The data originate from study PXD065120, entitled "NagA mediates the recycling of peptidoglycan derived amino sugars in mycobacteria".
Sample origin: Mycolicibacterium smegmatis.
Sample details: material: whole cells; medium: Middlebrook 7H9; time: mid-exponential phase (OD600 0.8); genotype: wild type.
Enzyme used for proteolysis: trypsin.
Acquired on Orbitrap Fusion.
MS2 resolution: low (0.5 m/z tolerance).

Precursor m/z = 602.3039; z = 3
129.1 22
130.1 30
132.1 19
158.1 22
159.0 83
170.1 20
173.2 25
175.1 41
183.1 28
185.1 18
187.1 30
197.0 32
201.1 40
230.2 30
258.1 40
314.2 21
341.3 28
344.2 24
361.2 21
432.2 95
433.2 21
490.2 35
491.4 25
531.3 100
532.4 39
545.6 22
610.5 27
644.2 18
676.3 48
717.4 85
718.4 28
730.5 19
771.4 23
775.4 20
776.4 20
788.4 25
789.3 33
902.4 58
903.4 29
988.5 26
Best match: KIVSDGNGMNAWVAWR isolated at M+1
Confidence: fairly high
Other candidates: -
Mods: none; Monoisotopic mass: 1802.8886 Da; Bond coverage: 9 of 15; Precursor neutral mass: 1803.890 Da (M+1 peak); Order not shown by the fragments: K1-V3, S4-N7, M9-N10
Ion assignments:
y4	531.3
y3	432.2
y5	717.4
imm(W)	159.0
y7 or b9	902.4
y1	175.1
y4 isotope	532.4
y5 isotope	718.4
b3	341.3
y6	788.4
y2-NH3	344.2
b8	771.4
y1-NH3	158.1
y9(2+)	545.6
y3 isotope	433.2
y2	361.2